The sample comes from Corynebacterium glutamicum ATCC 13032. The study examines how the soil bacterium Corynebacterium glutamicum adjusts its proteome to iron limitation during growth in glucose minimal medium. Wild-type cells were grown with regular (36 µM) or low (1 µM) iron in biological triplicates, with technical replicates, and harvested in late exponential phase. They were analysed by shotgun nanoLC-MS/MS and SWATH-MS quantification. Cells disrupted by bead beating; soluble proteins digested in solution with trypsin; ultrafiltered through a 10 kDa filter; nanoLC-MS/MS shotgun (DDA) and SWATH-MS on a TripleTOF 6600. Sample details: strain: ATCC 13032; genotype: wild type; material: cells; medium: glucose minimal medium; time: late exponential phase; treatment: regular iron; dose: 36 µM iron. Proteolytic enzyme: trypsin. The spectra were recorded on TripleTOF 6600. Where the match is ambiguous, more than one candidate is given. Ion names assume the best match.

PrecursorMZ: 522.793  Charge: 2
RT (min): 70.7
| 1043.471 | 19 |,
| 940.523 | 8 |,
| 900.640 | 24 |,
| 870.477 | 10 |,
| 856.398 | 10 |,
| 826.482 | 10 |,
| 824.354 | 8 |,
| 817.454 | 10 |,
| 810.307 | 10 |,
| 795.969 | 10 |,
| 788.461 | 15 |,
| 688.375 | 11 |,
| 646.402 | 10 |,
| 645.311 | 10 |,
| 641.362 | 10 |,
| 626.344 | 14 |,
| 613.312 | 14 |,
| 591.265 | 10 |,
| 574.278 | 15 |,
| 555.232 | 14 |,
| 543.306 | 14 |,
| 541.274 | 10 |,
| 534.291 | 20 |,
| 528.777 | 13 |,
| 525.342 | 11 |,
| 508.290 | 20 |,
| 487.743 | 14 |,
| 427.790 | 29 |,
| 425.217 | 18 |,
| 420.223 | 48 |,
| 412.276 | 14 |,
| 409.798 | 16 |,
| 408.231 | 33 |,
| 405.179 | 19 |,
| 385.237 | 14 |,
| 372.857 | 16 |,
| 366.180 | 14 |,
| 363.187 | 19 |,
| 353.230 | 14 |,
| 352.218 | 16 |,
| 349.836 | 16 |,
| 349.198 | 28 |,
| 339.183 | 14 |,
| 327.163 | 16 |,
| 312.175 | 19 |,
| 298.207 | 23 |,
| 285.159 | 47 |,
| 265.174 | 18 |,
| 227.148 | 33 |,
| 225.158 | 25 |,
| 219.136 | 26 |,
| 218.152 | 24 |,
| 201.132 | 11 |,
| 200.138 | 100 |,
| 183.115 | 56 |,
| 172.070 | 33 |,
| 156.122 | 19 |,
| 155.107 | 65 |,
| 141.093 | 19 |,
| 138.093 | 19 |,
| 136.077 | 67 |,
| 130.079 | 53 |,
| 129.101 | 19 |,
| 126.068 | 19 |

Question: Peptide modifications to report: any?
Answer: No modification to report.

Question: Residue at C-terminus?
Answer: Residue: lysine (K).

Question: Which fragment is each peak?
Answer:
- y2, 218.152
- y6, 646.402
- b3, 285.159

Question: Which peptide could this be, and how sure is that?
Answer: NLGNLLAMAK 90%